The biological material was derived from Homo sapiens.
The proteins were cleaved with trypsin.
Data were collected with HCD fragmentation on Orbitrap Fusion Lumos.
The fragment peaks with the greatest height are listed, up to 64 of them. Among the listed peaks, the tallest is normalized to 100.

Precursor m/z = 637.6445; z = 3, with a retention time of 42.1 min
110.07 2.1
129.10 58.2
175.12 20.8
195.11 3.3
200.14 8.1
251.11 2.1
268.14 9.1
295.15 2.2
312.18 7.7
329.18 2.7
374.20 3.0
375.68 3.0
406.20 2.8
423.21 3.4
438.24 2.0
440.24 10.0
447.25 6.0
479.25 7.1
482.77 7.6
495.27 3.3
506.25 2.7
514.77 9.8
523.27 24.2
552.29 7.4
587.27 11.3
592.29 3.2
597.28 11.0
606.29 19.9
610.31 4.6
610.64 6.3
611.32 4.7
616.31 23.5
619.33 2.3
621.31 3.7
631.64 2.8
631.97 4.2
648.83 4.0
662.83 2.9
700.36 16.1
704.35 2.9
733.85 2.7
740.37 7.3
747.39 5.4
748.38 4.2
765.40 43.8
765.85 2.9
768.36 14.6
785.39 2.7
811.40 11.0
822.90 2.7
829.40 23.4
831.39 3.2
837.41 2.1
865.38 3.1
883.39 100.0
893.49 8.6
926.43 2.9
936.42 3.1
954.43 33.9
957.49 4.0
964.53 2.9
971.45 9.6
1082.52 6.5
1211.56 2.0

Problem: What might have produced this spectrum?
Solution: (pyro)-QRLGGGSEDAKEIM(ox)QHR
P(correct): 99%

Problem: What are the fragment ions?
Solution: {"imm(H)": 110.07, "y1": 175.12, "int AK": 200.14, "b2-NH3": 251.11, "b2": 268.14, "y2-NH3": 295.15, "y2": 312.18, "int AKE": 329.18, "b8-H2O 2+": 375.68, "y6-H2O 2+": 406.20, "y3-NH3": 423.21, "b4": 438.24, "y3": 440.24, "y7-CH4SO 2+": 447.25, "y7 2+": 479.25, "y8-CH4SO 2+": 482.77, "b5": 495.27, "y8 2+": 514.77, "y4-CH4SO": 523.27, "b6": 552.29, "y4": 587.27, "b12-H2O 2+": 597.28, "b12 2+": 606.29, "precursor-CH4SO 3+": 616.31, "b7-H2O": 621.31, "precursor-H2O 3+": 631.64, "precursor-NH3 3+": 631.97, "b13 2+": 662.83, "y5": 700.36, "y14-CH4SO 2+": 733.85, "a8": 740.37, "y6-CH4SO": 765.40, "y14 2+": 765.85, "b8": 768.36, "y6": 829.40, "b9-H2O": 865.38, "b9": 883.39, "y7-CH4SO": 893.49, "a10": 926.43, "b10-H2O": 936.42, "b10": 954.43, "y7": 957.49, "y8-CH4SO": 964.53, "b11": 1082.52, "b12": 1211.56}